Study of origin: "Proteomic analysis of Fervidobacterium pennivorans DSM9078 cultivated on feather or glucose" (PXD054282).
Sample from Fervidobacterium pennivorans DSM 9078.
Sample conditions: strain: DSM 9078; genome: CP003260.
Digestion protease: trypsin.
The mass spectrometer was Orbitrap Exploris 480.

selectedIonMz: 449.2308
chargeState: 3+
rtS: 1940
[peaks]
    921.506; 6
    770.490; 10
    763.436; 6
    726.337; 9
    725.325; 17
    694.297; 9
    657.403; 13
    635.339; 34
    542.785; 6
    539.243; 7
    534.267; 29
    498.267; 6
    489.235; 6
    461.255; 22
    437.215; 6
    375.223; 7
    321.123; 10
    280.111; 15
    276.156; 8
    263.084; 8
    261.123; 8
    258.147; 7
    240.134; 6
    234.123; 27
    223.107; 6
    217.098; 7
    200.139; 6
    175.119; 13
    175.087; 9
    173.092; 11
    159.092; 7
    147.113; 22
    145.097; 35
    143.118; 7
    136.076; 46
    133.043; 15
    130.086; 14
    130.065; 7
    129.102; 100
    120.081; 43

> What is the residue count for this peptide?
Length: 11 residues.

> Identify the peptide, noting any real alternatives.
#1 NFYSAKPYVEK [99%]

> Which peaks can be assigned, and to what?
120.081 → immonium F
129.102 → y1-H2O
130.086 → y1-NH3
136.076 → immonium Y
147.113 → y1
200.139 → internal-AK
234.123 → a2
258.147 → y2-H2O
261.123 → internal-PY
276.156 → y2
375.223 → y3
461.255 → y8++
489.235 → internal-PYVE
534.267 → y9-NH3++
542.785 → y9++
635.339 → y5
763.436 → y6
921.506 → y8

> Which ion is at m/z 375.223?
m/z 375.223, ion y3, the last 3 residues (VEK), charge 1+.

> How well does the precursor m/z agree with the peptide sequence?
Expected m/z 449.2311; deviation -0.6 ppm.